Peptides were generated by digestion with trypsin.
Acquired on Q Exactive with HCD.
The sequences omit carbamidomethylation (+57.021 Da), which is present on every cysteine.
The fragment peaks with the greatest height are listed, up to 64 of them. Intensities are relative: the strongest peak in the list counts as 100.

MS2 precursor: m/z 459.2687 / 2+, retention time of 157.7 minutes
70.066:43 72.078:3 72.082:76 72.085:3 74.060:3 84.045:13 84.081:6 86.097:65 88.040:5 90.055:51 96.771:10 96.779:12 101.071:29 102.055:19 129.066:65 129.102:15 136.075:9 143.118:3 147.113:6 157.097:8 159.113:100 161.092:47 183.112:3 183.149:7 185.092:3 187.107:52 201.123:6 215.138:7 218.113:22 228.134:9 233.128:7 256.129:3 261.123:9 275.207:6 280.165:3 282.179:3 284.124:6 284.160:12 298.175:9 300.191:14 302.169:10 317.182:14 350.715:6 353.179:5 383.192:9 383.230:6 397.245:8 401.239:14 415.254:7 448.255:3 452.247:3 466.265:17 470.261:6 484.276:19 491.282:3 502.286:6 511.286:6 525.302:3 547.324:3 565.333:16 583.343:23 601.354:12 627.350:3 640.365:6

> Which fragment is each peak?
a2 = 159.113, imm(V) = 72.082, internal GA = 129.066, imm(L/I) = 86.097, b2 = 187.107, y1 = 90.055, y2 = 161.092, internal GA-CO = 101.071, b6-H2O = 583.343, y3 = 218.113, b5-H2O = 484.276, internal VG-CO = 129.102, b3 = 300.191, b4 = 401.239, y4 = 317.182, b6 = 601.354, internal TTV-H2O = 284.160, internal TTV = 302.169, internal VGA = 228.134, internal VG = 157.097, internal VITT = 415.254, internal IT = 215.138, b4-H2O = 383.230, b5 = 502.286, internal TV = 201.123, internal TV-H2O = 183.112, imm(T) = 74.060, b3-H2O = 282.179

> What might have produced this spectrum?
SVITTVVGAA, confident

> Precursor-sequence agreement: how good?
The m/z calculates to 459.2687, so the error is -0.1 ppm.

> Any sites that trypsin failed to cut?
No missed cleavages.

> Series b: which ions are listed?
b2, b3, b4, b5 and b6.

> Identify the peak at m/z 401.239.
Peak at m/z 401.239, assigned b4: the first 4 residues (SVIT), charge 1+.